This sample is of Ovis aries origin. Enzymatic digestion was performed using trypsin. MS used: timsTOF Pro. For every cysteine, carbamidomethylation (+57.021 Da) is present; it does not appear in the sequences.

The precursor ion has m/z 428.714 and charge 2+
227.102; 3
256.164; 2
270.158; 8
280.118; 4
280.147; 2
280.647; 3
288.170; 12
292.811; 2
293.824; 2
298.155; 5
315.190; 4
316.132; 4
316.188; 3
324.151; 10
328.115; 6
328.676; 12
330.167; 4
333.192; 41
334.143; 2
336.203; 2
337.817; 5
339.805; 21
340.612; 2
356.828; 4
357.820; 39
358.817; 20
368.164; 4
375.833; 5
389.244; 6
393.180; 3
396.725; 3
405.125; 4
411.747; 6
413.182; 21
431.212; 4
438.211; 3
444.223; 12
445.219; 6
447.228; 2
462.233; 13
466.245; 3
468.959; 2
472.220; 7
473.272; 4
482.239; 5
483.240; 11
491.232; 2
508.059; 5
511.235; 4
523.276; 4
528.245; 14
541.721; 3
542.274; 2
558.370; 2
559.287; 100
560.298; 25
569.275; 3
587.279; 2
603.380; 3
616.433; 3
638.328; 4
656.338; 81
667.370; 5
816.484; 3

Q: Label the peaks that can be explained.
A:
mz,ion
333.192,y2
462.233,y3
559.287,y4
280.147,y4 2+
656.338,y5
328.676,y5 2+
444.223,y3-H2O
638.328,y5-H2O
227.102,int. PE
413.182,int. PEW

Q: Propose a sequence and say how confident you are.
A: EAPPEWK (good)